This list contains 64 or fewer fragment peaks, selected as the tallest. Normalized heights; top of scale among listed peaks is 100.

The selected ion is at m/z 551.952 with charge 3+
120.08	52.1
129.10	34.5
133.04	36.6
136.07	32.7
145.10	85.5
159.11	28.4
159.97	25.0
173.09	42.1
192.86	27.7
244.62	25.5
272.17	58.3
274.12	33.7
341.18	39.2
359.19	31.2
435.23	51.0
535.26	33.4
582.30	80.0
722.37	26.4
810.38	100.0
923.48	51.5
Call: TASVVC[+57.0215]LLNNFYPR (confident)
Calculated mass: 1652.8345 Da; Bonds covered: 7 of 13; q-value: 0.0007; Residues whose order the peaks leave open: T1-A2, S3-V4, V5-L7, P13-R14
Peak identities: 272.17: y2, 435.23: y3, 582.30: y4, 810.38: y6, 923.48: y7, 173.09: b2, 359.19: b4, 341.18: b4-H2O, 145.10: a2, 120.08: F immonium, 133.04: C(cam) immonium, 136.07: Y immonium

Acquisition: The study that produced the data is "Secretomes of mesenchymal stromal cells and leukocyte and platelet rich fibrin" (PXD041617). Species of origin: Homo sapiens. The study compares the secreted proteome of human bone marrow mesenchymal stromal cells with that of leukocyte- and platelet-rich fibrin, an established growth-factor therapy, in the context of wound healing and regeneration. Conditioned media from three donors per group were analysed by label-free quantitative proteomics, with an additional pooled sample per group. Sample conditions: material: L-PRF conditioned medium; extract: conditioned medium, 3 kDa ultrafiltration. The protein sample was treated with trypsin for digestion. Run on LTQ Orbitrap Elite, fragmented with HCD.